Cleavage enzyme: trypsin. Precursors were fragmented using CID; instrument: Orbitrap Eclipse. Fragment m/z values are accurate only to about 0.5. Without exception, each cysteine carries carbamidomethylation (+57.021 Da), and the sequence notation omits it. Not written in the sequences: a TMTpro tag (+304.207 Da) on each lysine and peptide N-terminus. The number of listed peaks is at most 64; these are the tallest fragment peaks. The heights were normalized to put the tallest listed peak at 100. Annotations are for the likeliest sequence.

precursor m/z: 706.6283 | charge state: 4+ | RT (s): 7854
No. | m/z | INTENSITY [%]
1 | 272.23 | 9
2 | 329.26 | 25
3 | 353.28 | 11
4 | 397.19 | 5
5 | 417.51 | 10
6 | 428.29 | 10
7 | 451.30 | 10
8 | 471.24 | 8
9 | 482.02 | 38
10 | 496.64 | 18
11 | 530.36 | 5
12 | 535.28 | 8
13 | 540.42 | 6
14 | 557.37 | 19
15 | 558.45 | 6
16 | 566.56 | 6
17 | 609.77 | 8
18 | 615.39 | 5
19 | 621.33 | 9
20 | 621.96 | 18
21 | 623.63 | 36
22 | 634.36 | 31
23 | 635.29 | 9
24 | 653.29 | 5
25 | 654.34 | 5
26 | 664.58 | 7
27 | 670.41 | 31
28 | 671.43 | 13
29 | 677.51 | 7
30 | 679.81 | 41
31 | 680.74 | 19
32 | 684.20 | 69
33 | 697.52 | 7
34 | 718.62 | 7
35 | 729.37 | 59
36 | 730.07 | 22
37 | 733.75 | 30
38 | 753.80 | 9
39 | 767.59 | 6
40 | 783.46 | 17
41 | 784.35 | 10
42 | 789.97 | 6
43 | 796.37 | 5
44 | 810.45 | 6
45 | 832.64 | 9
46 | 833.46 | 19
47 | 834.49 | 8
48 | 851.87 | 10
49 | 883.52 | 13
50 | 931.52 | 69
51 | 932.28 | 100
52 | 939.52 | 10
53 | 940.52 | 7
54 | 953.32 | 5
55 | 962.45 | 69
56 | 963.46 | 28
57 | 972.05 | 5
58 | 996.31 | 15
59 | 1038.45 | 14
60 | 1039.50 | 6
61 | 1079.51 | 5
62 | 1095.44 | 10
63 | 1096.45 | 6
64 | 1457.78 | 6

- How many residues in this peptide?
  Length: 23 residues.

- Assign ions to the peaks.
  * 272.23 = y2+ +PR
* 329.26 = y3+ +G
* 428.29 = y4+ +V
* 557.37 = y5+ +E
* 670.41 = y6+ +L
* 783.46 = y7+ +L
* 684.20 = y13++
* 733.75 = y14++ +V
* 789.97 = y15++ +L
* 931.52 = y17++ +PW
* 996.31 = y18++ +E
* 1095.44 = y20++ +AQ
* 535.28 = b2+ +DD
* 634.36 = b3+ +V
* 353.28 = b4++ +A
* 833.46 = b5+ +Q
* 962.45 = b6+ +E
* 482.02 = b6++
* 623.63 = b8++ +PW
* 679.81 = b9++ +L
* 1457.78 = b10+ +V
* 729.37 = b10++
* 653.29 = y6-NH3+
* 558.45 = y5+ isotope
* 671.43 = y6+ isotope
* 784.35 = y7+ isotope
* 834.49 = b5+ isotope
* 963.46 = b6+ isotope

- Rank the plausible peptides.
  DDVAQEPWLVPGSNDLLLEVGPR (almost certain, 99%)

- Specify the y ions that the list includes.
  y2, y3, y4, y5, y6, y7, y13, y14, y15, y17, y18 and y20.

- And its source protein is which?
  Phosphoribosylformylglycinamidine synthase (Pfas, Q5SUR0), residues 71 to 93.